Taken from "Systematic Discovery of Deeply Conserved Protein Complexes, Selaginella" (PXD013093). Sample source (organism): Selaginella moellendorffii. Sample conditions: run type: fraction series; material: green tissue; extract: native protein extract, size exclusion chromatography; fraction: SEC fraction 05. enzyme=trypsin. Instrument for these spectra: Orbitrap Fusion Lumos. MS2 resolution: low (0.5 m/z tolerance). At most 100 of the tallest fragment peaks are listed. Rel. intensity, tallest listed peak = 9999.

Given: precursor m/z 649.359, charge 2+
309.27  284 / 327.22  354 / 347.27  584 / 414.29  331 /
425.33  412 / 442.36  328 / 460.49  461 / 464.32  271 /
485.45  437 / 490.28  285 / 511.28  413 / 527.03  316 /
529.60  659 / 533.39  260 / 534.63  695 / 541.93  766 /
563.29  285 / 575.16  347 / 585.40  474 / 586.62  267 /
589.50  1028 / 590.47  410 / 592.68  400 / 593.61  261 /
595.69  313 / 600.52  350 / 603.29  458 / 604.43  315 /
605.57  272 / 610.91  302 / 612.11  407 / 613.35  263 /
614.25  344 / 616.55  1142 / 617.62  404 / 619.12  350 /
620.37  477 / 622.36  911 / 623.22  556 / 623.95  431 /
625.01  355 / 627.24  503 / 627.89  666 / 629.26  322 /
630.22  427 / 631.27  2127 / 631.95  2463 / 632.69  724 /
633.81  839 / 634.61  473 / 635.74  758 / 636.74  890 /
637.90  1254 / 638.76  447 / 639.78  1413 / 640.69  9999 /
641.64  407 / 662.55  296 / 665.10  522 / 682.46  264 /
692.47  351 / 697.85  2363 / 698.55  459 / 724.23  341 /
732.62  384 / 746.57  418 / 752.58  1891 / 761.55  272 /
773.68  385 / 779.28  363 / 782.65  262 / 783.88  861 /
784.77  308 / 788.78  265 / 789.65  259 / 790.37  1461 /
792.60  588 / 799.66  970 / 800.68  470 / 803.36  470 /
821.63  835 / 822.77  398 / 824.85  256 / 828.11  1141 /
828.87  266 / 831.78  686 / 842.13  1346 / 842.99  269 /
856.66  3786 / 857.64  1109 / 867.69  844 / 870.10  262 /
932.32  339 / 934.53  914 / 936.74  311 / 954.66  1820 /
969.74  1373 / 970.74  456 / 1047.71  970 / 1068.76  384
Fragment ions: 425.33 = b4-NH3, 442.36 = b4, 640.69 = prec-H2O(2+), 799.66 = y8, 800.68 = y8 iso1, 856.66 = y9, 857.64 = y9 iso1, 867.69 = a9, 969.74 = y10, 970.74 = y10 iso1, 1068.76 = y11
Possible peptides: {"QTVIGPDLAAGQK": "90%"}
Modified residues: none; Matched intensity: 27%; Bond coverage: 4 of 12; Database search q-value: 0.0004; Order not shown by the fragments: Q1-T2, P6-K13